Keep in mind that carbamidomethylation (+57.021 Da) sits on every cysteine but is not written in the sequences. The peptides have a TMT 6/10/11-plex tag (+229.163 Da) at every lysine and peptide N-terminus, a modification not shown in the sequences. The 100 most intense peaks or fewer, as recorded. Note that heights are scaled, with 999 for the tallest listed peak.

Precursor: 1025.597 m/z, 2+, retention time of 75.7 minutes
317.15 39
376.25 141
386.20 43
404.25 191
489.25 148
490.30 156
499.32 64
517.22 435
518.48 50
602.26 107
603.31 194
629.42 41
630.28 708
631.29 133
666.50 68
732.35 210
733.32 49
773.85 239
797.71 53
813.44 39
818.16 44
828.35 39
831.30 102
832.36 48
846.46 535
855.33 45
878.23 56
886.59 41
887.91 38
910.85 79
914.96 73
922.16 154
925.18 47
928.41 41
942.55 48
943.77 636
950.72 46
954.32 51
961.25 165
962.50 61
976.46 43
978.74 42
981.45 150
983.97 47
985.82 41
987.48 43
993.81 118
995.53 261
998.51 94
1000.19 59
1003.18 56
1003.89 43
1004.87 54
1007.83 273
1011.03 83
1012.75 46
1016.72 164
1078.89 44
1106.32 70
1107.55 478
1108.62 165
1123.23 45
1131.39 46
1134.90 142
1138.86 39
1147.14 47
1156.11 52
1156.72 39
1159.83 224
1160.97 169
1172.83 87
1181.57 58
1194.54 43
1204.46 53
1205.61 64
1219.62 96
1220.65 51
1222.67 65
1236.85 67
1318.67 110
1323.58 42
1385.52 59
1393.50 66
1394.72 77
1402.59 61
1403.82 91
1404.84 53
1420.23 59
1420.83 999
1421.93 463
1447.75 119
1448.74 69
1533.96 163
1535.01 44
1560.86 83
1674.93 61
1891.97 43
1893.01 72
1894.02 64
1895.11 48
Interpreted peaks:
mz,ion
490.30,y2 +NK
603.31,y3 +I
732.35,y4 +E
831.30,y5 +V
1107.55,y7 +YL
1222.67,y8 +D
1323.58,y9 +T
1420.83,y10 +P
1533.96,y11 +L
317.15,b1 +S
404.25,b2 +S
517.22,b3 +L
630.28,b4 +L
828.35,b6 +PT
943.77,b7 +D
1219.62,b9 +YL
1318.67,b10 +V
1447.75,b11 +E
1560.86,b12 +I
1674.93,b13 +N
813.44,y5-H2O
1205.61,y8-NH3
1403.82,y10-NH3
386.20,b2-H2O
499.32,b3-H2O
489.25,a3
602.26,a4
376.25,y1 or a2
1016.72,prec-H2O²⁺
631.29,b4+i
733.32,y4+i
832.36,y5+i
1108.62,y7+i
1220.65,b9+i
1404.84,y10-NH3+i
1421.93,y10+i
1448.74,b11+i
1535.01,y11+i
Peptide call: SSLLPTDYLVEINK
Reliability: firm, 99%
Runners-up: none close
Mods: only the fixed ones
Chemical formula: C88[13C]8H158N18[15N]2O28
Calculated monoisotopic mass: 2049.1764 Da
Explained intensity: 57%
Cleavages seen: 12 of 13
Neutral mass: 2049.179 Da
Order not shown by the fragments: Y8-L9

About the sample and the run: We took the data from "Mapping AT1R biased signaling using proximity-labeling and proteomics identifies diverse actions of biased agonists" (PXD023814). Sampled organism(s): Homo sapiens. The sample: material: cells (streptavidin-enriched proximity-labeled proteins); genotype: doxycycline-inducible AT1R-APEX overexpression; extract: biotin-streptavidin enrichment; method: TMT multiplexed labeling, Orbitrap. Digestion was done with trypsin. Fragmentation: CID. The fragment scans are low resolution (about ±0.5 m/z).